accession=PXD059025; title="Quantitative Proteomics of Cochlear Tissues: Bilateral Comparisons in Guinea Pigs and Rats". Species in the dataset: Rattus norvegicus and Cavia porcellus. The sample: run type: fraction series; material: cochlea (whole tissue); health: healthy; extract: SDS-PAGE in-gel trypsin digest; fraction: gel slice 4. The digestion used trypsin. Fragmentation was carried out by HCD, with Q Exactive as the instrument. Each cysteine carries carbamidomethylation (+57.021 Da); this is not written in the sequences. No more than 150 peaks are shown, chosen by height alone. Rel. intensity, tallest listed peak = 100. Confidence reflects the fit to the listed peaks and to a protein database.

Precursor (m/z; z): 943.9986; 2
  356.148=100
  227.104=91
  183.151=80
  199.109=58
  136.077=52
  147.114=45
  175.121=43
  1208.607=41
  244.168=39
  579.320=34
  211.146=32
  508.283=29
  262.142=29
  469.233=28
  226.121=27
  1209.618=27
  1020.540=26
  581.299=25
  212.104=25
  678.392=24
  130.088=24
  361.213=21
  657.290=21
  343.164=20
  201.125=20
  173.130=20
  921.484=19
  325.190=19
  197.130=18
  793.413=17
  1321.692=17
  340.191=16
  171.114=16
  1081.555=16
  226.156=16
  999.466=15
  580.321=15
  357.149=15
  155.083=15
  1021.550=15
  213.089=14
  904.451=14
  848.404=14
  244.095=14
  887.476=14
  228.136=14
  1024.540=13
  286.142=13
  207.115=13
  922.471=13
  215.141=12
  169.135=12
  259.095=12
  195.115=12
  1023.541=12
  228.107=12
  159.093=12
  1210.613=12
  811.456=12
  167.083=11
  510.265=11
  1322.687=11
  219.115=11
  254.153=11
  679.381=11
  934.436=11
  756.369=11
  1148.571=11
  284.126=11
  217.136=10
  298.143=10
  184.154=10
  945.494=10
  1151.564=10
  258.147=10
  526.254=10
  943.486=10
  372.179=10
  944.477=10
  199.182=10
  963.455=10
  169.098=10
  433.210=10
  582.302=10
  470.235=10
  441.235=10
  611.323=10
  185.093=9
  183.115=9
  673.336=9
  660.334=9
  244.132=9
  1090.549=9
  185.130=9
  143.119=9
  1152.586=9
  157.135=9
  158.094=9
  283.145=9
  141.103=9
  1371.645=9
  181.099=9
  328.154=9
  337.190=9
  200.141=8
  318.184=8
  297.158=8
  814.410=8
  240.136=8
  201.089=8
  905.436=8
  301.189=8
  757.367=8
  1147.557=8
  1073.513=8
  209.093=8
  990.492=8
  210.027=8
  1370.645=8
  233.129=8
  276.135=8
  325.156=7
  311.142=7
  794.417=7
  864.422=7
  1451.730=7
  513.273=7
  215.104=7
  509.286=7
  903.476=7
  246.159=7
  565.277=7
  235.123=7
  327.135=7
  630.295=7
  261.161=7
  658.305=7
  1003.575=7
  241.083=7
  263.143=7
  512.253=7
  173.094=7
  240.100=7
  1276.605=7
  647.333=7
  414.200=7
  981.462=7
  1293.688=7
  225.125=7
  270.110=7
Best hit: PIPEELGMVQDVAFVDK (confidence 0.98)
Modified residues: none; Chemical formula: C85H135N19O27S; Calculated mass: 1885.9496 Da; Mass error: +17.5 ppm; Observed mass: 1885.983 Da
Assignments: 130.088 is y(1)-NH3, 147.114 is y(1), 183.151 is a(2), 184.154 is a(2) M+1, 211.146 is b(2), 244.132 is y(2)-H2O, 262.142 is y(2), 263.143 is y(2) M+1, 286.142 is DVA internal, 318.184 is VAF internal, 340.191 is IPE internal, 343.164 is VQD internal, 356.148 is PEE internal, 357.149 is PEE internal M+1, 361.213 is y(3), 372.179 is EEL internal, 414.200 is QDVA internal, 433.210 is DVAF internal, 469.233 is IPEE internal, 470.235 is IPEE internal M+1, 508.283 is y(4), 509.286 is y(4) M+1, 526.254 is PEELG internal, 579.320 is y(5), 580.321 is y(5) M+1, 678.392 is y(6), 679.381 is b(6), 793.413 is y(7), 794.417 is y(7) M+1, 903.476 is y(8)-H2O, 904.451 is y(8)-NH3, 921.484 is y(8), 1020.540 is y(9), 1021.550 is y(9) M+1, 1151.564 is y(10), 1208.607 is y(11), 1209.618 is y(11) M+1, 1210.613 is y(11) M+2, 1321.692 is y(12), 1322.687 is y(12) M+1